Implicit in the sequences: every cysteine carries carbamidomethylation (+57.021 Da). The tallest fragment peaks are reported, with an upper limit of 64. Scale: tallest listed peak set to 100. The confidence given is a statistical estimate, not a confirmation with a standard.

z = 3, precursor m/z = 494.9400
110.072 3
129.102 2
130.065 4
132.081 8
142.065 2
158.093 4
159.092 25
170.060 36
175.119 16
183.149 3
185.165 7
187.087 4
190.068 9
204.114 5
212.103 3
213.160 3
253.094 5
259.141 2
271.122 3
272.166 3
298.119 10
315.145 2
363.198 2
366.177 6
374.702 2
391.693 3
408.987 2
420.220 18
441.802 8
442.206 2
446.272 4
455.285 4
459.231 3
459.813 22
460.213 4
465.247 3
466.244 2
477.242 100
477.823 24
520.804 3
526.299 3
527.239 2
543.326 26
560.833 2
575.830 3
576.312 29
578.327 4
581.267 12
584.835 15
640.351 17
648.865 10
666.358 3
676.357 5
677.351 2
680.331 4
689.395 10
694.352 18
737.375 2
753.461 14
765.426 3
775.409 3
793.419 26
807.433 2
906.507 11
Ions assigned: [(543.326, "y5"), (159.092, "imm(W)"), (640.351, "y11-NH3++"), (175.119, "y1"), (584.835, "y10++"), (753.461, "y7"), (648.865, "y11++"), (298.119, "b2-NH3"), (446.272, "y4"), (455.285, "y8++"), (158.093, "y1-NH3"), (520.804, "y9++"), (272.166, "y5++"), (526.299, "y5-NH3"), (575.830, "y10-H2O++"), (315.145, "b2")]
Best candidate: WQQMRPIPTVAR (confidence 99%)
Monoisotopic mass: 1481.7925 Da; Bonds covered: 8 of 11; Protein match: Cytochrome P450 4V2 (CYP4V2, Q6ZWL3); Position in protein: 44-55; Taxon: Homo sapiens; Precursor neutral mass: 1481.798 Da; Order not fixed by the main ion series: P6-I7, T9-A11

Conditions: In terms of species, the sample is from Homo sapiens. Proteolysis was carried out with trypsin. Precursor fragmentation: HCD.